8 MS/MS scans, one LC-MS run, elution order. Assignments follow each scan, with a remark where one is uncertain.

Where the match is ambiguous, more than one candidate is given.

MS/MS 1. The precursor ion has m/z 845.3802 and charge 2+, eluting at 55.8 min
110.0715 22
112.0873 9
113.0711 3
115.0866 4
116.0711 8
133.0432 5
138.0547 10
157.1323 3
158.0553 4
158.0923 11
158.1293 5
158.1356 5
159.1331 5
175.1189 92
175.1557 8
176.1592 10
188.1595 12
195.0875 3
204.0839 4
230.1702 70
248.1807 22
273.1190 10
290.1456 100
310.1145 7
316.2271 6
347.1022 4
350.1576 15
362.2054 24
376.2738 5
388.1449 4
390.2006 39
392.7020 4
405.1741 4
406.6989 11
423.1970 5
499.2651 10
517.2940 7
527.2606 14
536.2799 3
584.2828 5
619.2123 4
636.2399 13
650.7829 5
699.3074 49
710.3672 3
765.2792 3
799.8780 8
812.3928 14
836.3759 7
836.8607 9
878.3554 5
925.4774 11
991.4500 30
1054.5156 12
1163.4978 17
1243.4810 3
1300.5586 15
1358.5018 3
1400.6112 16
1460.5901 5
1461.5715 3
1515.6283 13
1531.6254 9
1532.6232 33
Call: [TMT6plex]-C[Carbamidomethyl]HGDLLEC[Carbamidomethyl]ADDR (near certain)
Peak labels:
110.0715 22 Imm-H
112.0873 9 Imm-R-17
113.0711 3 ?
115.0866 4 ?
116.0711 8 ?
133.0432 5 Imm-C(cam)
138.0547 10 ?
157.1323 3 ?
158.0553 4 ?
158.0923 11 y1-17
158.1293 5 ?
158.1356 5 ?
159.1331 5 ?
175.1189 92 y1
175.1557 8 ?
176.1592 10 ?
188.1595 12 ?
195.0875 3 int(HG)
204.0839 4 ?
230.1702 70 whole tag
248.1807 22 ?
273.1190 10 y2-17
290.1456 100 y2
310.1145 7 int(HGD)
316.2271 6 ?
347.1022 4 int(C[Carbamidomethyl]AD)
350.1576 15 ?
362.2054 24 a1
376.2738 5 ?
388.1449 4 y3-17
390.2006 39 b1
392.7020 4 ?
405.1741 4 y3
406.6989 11 ?
423.1970 5 int(HGDL)
499.2651 10 a2
517.2940 7 ?
527.2606 14 b2
536.2799 3 ?
584.2828 5 b3
619.2123 4 y5-17
636.2399 13 y5
650.7829 5 y11^2
699.3074 49 b4
710.3672 3 ?
765.2792 3 y6
799.8780 8 ?
812.3928 14 b5
836.3759 7 p-18^2
836.8607 9 p-17^2
878.3554 5 ?
925.4774 11 b6
991.4500 30 y8
1054.5156 12 b7
1163.4978 17 y10
1243.4810 3 ?
1300.5586 15 y11
1358.5018 3 ?
1400.6112 16 b10
1460.5901 5 ?
1461.5715 3 ?
1515.6283 13 b11
1531.6254 9 ?
1532.6232 33 ?

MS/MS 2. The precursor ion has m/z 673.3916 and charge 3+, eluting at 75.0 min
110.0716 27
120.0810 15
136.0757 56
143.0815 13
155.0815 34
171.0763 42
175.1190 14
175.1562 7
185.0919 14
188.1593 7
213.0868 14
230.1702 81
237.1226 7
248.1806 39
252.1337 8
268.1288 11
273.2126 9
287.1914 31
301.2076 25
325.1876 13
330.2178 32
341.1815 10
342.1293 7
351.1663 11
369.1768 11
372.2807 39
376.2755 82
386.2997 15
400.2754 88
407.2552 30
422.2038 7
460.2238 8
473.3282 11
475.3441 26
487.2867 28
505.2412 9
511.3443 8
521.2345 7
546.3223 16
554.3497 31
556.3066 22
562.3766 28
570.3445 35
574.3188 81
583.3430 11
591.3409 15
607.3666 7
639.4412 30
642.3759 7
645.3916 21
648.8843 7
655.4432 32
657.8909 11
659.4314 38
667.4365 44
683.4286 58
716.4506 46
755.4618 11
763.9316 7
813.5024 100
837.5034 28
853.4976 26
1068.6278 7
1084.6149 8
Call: [TMT6plex]-GIP[Oxidation]GLP[Oxidation]GPPGTPGPSVK[TMT6plex] (long shot) / [TMT6plex]-GIP[Oxidation]GLPGPP[Oxidation]GTPGPSVK[TMT6plex] (long shot) / [TMT6plex]-GIPGLP[Oxidation]GPP[Oxidation]GTPGPSVK[TMT6plex] (long shot)
Same sequence; the site is what is uncertain.
Peak labels under the best match:
110.0716 27 ?
120.0810 15 ?
136.0757 56 ?
143.0815 13 int(P[Oxidation]G-28)
155.0815 34 int(GP)
171.0763 42 int(P[Oxidation]G)
175.1190 14 ?
175.1562 7 ?
185.0919 14 int(PS)
188.1593 7 ?
213.0868 14 ?
230.1702 81 whole tag
237.1226 7 ?
248.1806 39 ?
252.1337 8 int(GPP)
268.1288 11 int(P[Oxidation]GP)
273.2126 9 ?
287.1914 31 b1
301.2076 25 ?
325.1876 13 ?
330.2178 32 y4^2
341.1815 10 int(GLP[Oxidation]G)
342.1293 7 ?
351.1663 11 ?
369.1768 11 ?
372.2807 39 a2
376.2755 82 y1
386.2997 15 ?
400.2754 88 b2
407.2552 30 y6^2
422.2038 7 int(P[Oxidation]GPPG)
460.2238 8 ?
473.3282 11 ?
475.3441 26 y2
487.2867 28 ?
505.2412 9 ?
511.3443 8 ?
521.2345 7 ?
546.3223 16 ?
554.3497 31 ?
556.3066 22 ?
562.3766 28 y3
570.3445 35 b4
574.3188 81 ?
583.3430 11 y10^2
591.3409 15 ?
607.3666 7 ?
639.4412 30 ?
642.3759 7 ?
645.3916 21 ?
648.8843 7 ?
655.4432 32 ?
657.8909 11 ?
659.4314 38 y4
667.4365 44 ?
683.4286 58 b5
716.4506 46 y5
755.4618 11 ?
763.9316 7 ?
813.5024 100 y6
837.5034 28 ?
853.4976 26 b7
1068.6278 7 y9
1084.6149 8 ?

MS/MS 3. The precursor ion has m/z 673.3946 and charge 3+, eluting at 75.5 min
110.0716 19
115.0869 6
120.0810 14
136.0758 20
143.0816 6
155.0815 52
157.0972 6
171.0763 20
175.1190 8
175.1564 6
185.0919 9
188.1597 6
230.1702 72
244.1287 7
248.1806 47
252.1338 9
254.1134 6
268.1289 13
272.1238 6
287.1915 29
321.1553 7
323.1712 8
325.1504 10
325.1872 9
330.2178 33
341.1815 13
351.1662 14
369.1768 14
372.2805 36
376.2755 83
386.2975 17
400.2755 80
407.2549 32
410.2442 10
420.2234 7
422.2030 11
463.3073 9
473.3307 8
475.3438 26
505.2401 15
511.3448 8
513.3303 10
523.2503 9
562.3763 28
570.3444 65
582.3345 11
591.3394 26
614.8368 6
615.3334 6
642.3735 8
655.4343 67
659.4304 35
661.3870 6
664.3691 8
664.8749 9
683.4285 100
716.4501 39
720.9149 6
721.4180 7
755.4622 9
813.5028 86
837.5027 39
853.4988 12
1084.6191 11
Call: [TMT6plex]-GIP[Oxidation]GLPGPP[Oxidation]GTPGPSVK[TMT6plex] (likely)
Peak labels:
110.0716 19 ?
115.0869 6 ?
120.0810 14 ?
136.0758 20 ?
143.0816 6 int(P[Oxidation]G-28)
155.0815 52 int(PG)
157.0972 6 int(PS-28)
171.0763 20 int(P[Oxidation]G)
175.1190 8 ?
175.1564 6 ?
185.0919 9 int(PS)
188.1597 6 ?
230.1702 72 whole tag
244.1287 7 ?
248.1806 47 ?
252.1338 9 int(PGP)
254.1134 6 int(P[Oxidation]GT-18)
268.1289 13 int(GPP[Oxidation])
272.1238 6 int(P[Oxidation]GT)
287.1915 29 b1
321.1553 7 ?
323.1712 8 ?
325.1504 10 int(GPP[Oxidation]G)
325.1872 9 int(GLPG)
330.2178 33 y4^2
341.1815 13 int(GPSV)
351.1662 14 ?
369.1768 14 int(PP[Oxidation]GT)
372.2805 36 a2
376.2755 83 y1
386.2975 17 ?
400.2755 80 b2
407.2549 32 y6^2
410.2442 10 ?
420.2234 7 ?
422.2030 11 int(PGPP[Oxidation]G)
463.3073 9 ?
473.3307 8 ?
475.3438 26 y2
505.2401 15 ?
511.3448 8 ?
513.3303 10 ?
523.2503 9 int(PGPP[Oxidation]GT)
562.3763 28 y3
570.3444 65 b4
582.3345 11 y10-18^2
591.3394 26 y10^2
614.8368 6 ?
615.3334 6 ?
642.3735 8 ?
655.4343 67 a5
659.4304 35 y4
661.3870 6 ?
664.3691 8 ?
664.8749 9 ?
683.4285 100 b5
716.4501 39 y5
720.9149 6 ?
721.4180 7 ?
755.4622 9 ?
813.5028 86 y6
837.5027 39 b7
853.4988 12 ?
1084.6191 11 y9

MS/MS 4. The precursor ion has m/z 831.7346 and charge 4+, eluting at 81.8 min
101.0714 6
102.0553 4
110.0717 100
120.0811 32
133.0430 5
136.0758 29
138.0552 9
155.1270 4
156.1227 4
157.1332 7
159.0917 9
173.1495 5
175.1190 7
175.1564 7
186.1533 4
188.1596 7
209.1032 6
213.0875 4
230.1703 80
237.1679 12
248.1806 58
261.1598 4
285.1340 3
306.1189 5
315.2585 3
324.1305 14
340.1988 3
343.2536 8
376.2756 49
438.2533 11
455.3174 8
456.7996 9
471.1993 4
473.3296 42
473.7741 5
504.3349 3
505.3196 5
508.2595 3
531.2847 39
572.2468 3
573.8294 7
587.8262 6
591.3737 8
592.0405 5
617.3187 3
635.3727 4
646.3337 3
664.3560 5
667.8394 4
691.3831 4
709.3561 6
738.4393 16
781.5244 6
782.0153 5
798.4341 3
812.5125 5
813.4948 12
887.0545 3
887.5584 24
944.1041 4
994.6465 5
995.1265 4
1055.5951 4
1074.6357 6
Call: [TMT6plex]-LFTFHADIC[Carbamidomethyl]TLPDTEK[TMT6plex]QIK[TMT6plex]K[TMT6plex] at M+2 (near certain)
Peak labels:
101.0714 6 Imm-Q
102.0553 4 Imm-E
110.0717 100 Imm-H
120.0811 32 Imm-F
133.0430 5 Imm-C(cam)
136.0758 29 ?
138.0552 9 ?
155.1270 4 ?
156.1227 4 ?
157.1332 7 ?
159.0917 9 ?
173.1495 5 ?
175.1190 7 ?
175.1564 7 ?
186.1533 4 ?
188.1596 7 ?
209.1032 6 int(HA)
213.0875 4 int(PD)
230.1703 80 whole tag
237.1679 12 ?
248.1806 58 ?
261.1598 4 ?
285.1340 3 int(FH)
306.1189 5 ?
315.2585 3 a1
324.1305 14 int(HAD)
340.1988 3 ?
343.2536 8 b1
376.2756 49 y1
438.2533 11 b5^2
455.3174 8 ?
456.7996 9 ?
471.1993 4 int(FHAD)
473.3296 42 ?
473.7741 5 b6^2
504.3349 3 ?
505.3196 5 ?
508.2595 3 ?
531.2847 39 b7^2
572.2468 3 ?
573.8294 7 ?
587.8262 6 b8^2
591.3737 8 b3
592.0405 5 y9^3
617.3187 3 ?
635.3727 4 ?
646.3337 3 ?
664.3560 5 ?
667.8394 4 b9^2
691.3831 4 ?
709.3561 6 b10-18^2
738.4393 16 b4
781.5244 6 y7^2
782.0153 5 ?
798.4341 3 ?
812.5125 5 ?
813.4948 12 ?
887.0545 3 ?
887.5584 24 y9^2
944.1041 4 y10^2
994.6465 5 ?
995.1265 4 ?
1055.5951 4 ?
1074.6357 6 y12^2

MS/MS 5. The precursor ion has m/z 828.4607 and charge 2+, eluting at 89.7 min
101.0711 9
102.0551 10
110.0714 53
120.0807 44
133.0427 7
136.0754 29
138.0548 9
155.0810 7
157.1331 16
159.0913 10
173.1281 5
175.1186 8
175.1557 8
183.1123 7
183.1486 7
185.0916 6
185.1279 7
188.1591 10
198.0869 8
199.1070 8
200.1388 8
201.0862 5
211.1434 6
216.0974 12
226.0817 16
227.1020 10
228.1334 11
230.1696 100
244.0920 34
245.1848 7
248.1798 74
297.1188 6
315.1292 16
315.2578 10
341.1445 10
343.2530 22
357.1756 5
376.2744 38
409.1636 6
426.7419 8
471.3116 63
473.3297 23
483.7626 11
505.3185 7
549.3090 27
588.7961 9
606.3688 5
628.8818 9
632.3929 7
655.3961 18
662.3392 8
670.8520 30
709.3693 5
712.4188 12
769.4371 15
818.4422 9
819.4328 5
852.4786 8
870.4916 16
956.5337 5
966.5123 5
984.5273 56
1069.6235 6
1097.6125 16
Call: [TMT6plex]-IQPSGGTNINEALL (near certain)
Peak labels:
101.0711 9 Imm-Q
102.0551 10 Imm-E
110.0714 53 ?
120.0807 44 ?
133.0427 7 ?
136.0754 29 ?
138.0548 9 ?
155.0810 7 ?
157.1331 16 ?
159.0913 10 ?
173.1281 5 ?
175.1186 8 ?
175.1557 8 ?
183.1123 7 ?
183.1486 7 ?
185.0916 6 ?
185.1279 7 ?
188.1591 10 ?
198.0869 8 int(GGT-18)
199.1070 8 ?
200.1388 8 ?
201.0862 5 ?
211.1434 6 ?
216.0974 12 int(GGT)
226.0817 16 ?
227.1020 10 ?
228.1334 11 ?
230.1696 100 whole tag
244.0920 34 ?
245.1848 7 y2
248.1798 74 ?
297.1188 6 int(NEA-18)
315.1292 16 int(NEA)
315.2578 10 a1
341.1445 10 ?
343.2530 22 b1
357.1756 5 int(INE)
376.2744 38 ?
409.1636 6 ?
426.7419 8 ?
471.3116 63 b2
473.3297 23 ?
483.7626 11 ?
505.3185 7 ?
549.3090 27 ?
588.7961 9 ?
606.3688 5 ?
628.8818 9 ?
632.3929 7 ?
655.3961 18 b4
662.3392 8 ?
670.8520 30 ?
709.3693 5 ?
712.4188 12 b5
769.4371 15 b6
818.4422 9 ?
819.4328 5 ?
852.4786 8 b7-18
870.4916 16 b7
956.5337 5 a8
966.5123 5 b8-18
984.5273 56 b8
1069.6235 6 a9
1097.6125 16 b9

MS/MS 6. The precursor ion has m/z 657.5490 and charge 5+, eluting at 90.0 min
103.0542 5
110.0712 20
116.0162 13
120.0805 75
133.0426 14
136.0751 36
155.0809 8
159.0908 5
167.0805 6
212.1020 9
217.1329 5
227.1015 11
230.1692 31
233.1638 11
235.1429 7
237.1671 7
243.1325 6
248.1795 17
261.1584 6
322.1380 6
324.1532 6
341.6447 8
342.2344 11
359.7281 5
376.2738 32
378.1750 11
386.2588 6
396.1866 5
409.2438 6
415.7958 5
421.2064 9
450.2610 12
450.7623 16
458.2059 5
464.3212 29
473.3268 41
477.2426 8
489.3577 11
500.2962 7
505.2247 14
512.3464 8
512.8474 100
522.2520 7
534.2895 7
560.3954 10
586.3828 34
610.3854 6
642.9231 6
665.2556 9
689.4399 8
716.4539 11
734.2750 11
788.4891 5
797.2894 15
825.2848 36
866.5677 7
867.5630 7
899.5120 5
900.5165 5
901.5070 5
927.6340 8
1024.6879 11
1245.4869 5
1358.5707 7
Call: [TMT6plex]-C[Carbamidomethyl]DC[Carbamidomethyl]C[Carbamidomethyl]PPPELPGGPSVFIFPPK[TMT6plex]PK[TMT6plex] (near certain)
Peak labels:
103.0542 5 ?
110.0712 20 ?
116.0162 13 ?
120.0805 75 Imm-F
133.0426 14 Imm-C(cam)
136.0751 36 ?
155.0809 8 int(PG)
159.0908 5 ?
167.0805 6 ?
212.1020 9 int(PGG)
217.1329 5 ?
227.1015 11 int(PE)
230.1692 31 whole tag
233.1638 11 int(FI-28)
235.1429 7 ?
237.1671 7 y2^2
243.1325 6 int(EL)
248.1795 17 ?
261.1584 6 int(FI)
322.1380 6 ?
324.1532 6 int(PPE)
341.6447 8 ?
342.2344 11 y5^3
359.7281 5 ?
376.2738 32 y1
378.1750 11 ?
386.2588 6 ?
396.1866 5 int(PGGPS)
409.2438 6 ?
415.7958 5 y3^2
421.2064 9 int(PPPE)
450.2610 12 ?
450.7623 16 ?
458.2059 5 ?
464.3212 29 y4^2
473.3268 41 y2
477.2426 8 ?
489.3577 11 ?
500.2962 7 ?
505.2247 14 b2
512.3464 8 ?
512.8474 100 y5^2
522.2520 7 ?
534.2895 7 int(PPPEL)
560.3954 10 ?
586.3828 34 y6^2
610.3854 6 ?
642.9231 6 y7^2
665.2556 9 b3
689.4399 8 ?
716.4539 11 y8^2
734.2750 11 ?
788.4891 5 ?
797.2894 15 a4
825.2848 36 b4
866.5677 7 ?
867.5630 7 ?
899.5120 5 ?
900.5165 5 ?
901.5070 5 ?
927.6340 8 y4
1024.6879 11 y5
1245.4869 5 b8
1358.5707 7 b9

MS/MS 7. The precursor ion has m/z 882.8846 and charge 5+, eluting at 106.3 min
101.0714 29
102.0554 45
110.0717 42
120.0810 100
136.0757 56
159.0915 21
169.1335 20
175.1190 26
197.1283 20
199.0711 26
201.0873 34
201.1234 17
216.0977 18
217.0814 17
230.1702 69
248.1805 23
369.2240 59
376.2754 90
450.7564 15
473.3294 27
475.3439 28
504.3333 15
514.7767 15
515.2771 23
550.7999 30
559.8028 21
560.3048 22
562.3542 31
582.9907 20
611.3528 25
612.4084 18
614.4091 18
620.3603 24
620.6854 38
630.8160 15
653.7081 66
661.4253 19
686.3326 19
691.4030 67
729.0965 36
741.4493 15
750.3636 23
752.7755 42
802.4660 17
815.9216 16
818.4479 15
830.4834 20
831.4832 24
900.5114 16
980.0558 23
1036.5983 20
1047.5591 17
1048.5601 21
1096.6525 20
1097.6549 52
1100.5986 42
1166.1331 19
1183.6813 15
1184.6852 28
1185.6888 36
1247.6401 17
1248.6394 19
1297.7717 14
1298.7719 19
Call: FK[TMT6plex]DLGEEHFK[TMT6plex]GLVLIAFSQYLQQC[Carbamidomethyl]PFDEHVK[TMT6plex] (very likely)
Peak labels:
101.0714 29 Imm-Q
102.0554 45 Imm-E
110.0717 42 Imm-H
120.0810 100 Imm-F
136.0757 56 Imm-Y
159.0915 21 ?
169.1335 20 ?
175.1190 26 ?
197.1283 20 ?
199.0711 26 ?
201.0873 34 ?
201.1234 17 ?
216.0977 18 int(SQ)
217.0814 17 ?
230.1702 69 whole tag
248.1805 23 ?
369.2240 59 ?
376.2754 90 y1
450.7564 15 ?
473.3294 27 ?
475.3439 28 y2
504.3333 15 ?
514.7767 15 ?
515.2771 23 ?
550.7999 30 y7^2
559.8028 21 ?
560.3048 22 ?
562.3542 31 int(FK[TMT6plex]G)
582.9907 20 b11^3
611.3528 25 ?
612.4084 18 y3
614.4091 18 ?
620.3603 24 b3
620.6854 38 b12^3
630.8160 15 y8^2
653.7081 66 b13^3
661.4253 19 ?
686.3326 19 y9-17^2
691.4030 67 b14^3
729.0965 36 b15^3
741.4493 15 y4
750.3636 23 y10-17^2
752.7755 42 b16^3
802.4660 17 ?
815.9216 16 ?
818.4479 15 ?
830.4834 20 ?
831.4832 24 ?
900.5114 16 ?
980.0558 23 b13^2
1036.5983 20 b14^2
1047.5591 17 ?
1048.5601 21 b7
1096.6525 20 ?
1097.6549 52 ?
1100.5986 42 y7
1166.1331 19 ?
1183.6813 15 ?
1184.6852 28 ?
1185.6888 36 ?
1247.6401 17 ?
1248.6394 19 ?
1297.7717 14 ?
1298.7719 19 ?

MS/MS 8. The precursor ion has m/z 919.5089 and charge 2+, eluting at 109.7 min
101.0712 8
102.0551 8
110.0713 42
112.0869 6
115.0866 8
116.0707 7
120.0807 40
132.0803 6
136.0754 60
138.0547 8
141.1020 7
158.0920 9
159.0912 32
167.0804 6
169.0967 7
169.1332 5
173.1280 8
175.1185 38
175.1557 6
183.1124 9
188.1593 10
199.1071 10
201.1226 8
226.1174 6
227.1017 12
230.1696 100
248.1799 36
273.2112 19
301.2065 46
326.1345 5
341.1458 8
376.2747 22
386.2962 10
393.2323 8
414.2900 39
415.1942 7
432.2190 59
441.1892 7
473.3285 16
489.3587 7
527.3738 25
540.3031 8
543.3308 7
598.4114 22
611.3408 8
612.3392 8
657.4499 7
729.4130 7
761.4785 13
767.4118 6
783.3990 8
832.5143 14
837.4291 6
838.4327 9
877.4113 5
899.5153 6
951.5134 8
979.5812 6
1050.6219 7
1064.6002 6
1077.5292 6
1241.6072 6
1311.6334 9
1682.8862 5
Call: [TMT6plex]-ALLAYAFALAGN[Deamidated]QER (near certain)
Peak labels:
101.0712 8 Imm-Q
102.0551 8 Imm-E
110.0713 42 ?
112.0869 6 Imm-R-17
115.0866 8 ?
116.0707 7 ?
120.0807 40 Imm-F
132.0803 6 ?
136.0754 60 Imm-Y
138.0547 8 ?
141.1020 7 ?
158.0920 9 y1-17
159.0912 32 ?
167.0804 6 ?
169.0967 7 ?
169.1332 5 ?
173.1280 8 ?
175.1185 38 y1
175.1557 6 ?
183.1124 9 ?
188.1593 10 ?
199.1071 10 ?
201.1226 8 ?
226.1174 6 ?
227.1017 12 ?
230.1696 100 whole tag
248.1799 36 ?
273.2112 19 a1
301.2065 46 b1
326.1345 5 ?
341.1458 8 ?
376.2747 22 ?
386.2962 10 a2
393.2323 8 ?
414.2900 39 b2
415.1942 7 y3-17
432.2190 59 y3
441.1892 7 ?
473.3285 16 ?
489.3587 7 ?
527.3738 25 b3
540.3031 8 ?
543.3308 7 ?
598.4114 22 b4
611.3408 8 ?
612.3392 8 ?
657.4499 7 ?
729.4130 7 ?
761.4785 13 b5
767.4118 6 ?
783.3990 8 ?
832.5143 14 b6
837.4291 6 ?
838.4327 9 ?
877.4113 5 ?
899.5153 6 ?
951.5134 8 ?
979.5812 6 b7
1050.6219 7 b8
1064.6002 6 ?
1077.5292 6 y10
1241.6072 6 ?
1311.6334 9 y12
1682.8862 5 ?

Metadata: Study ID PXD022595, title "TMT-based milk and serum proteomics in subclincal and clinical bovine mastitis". In terms of species, the sample is from Bos taurus. Recorded for this sample: material: serum. The protein sample was treated with trypsin for digestion. Source instrument: Q Exactive.